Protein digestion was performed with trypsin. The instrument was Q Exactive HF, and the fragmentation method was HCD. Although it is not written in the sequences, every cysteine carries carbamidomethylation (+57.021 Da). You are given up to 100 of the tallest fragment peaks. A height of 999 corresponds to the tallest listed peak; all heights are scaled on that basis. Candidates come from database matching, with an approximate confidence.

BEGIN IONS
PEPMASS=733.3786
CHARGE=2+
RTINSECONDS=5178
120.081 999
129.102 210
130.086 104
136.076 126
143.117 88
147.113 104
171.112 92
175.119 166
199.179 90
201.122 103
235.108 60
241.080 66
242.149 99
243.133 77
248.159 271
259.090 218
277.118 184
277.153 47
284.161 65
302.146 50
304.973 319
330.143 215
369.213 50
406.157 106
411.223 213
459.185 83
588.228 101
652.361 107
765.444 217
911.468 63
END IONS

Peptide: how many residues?
Residues: 12.

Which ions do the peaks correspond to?
120.081 immonium F, 129.102 y1-H2O, 130.086 y1-NH3, 136.076 immonium Y, 147.113 y1, 241.080 int(EE-H2O), 242.149 int(LQ), 243.133 int(EI), 248.159 y2, 259.090 int(EE), 277.118 int(FE), 302.146 a3, 330.143 b3, 406.157 int(FEE), 411.223 y3, 459.185 b4, 588.228 b5, 652.361 y5, 765.444 y6

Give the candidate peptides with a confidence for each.
[Gln->pyro-Glu]-QAFEEIILQYTK
Confidence in the match: 99%
Other candidates: none in contention